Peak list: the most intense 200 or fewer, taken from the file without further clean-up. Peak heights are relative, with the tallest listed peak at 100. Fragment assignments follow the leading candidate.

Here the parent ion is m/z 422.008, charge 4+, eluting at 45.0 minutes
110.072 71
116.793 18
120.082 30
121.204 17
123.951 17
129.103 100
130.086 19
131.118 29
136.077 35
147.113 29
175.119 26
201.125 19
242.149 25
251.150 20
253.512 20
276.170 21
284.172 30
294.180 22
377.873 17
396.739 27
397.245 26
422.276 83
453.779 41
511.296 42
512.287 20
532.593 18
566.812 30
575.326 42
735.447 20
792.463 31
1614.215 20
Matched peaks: y1 +K 147.113; y2 +H 284.172; y6 735.447; y7 +G 792.463; y7^2+ 396.739; b2 +LQ 242.149; y1-H2O 129.103; y1-NH3 130.086; imm. H 110.072
Call: LQKLPAELGPQLLHK (strong)
Modified residues: none
Formula: C78H133N21O20
Monoisotopic mass: 1684.0036 Da
Cleavages seen: 5 of 14
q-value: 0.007
Protein: COMM domain-containing protein 8 (COMMD8, Q9NX08)

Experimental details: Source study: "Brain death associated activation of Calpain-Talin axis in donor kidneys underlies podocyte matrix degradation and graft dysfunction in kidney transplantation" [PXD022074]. Sample from Homo sapiens. Sample conditions: run type: fraction series; material: kidney cortex biopsy, pooled; fraction: gel slice 20. Proteolysis: trypsin. Mass spectrometer: Q Exactive HF.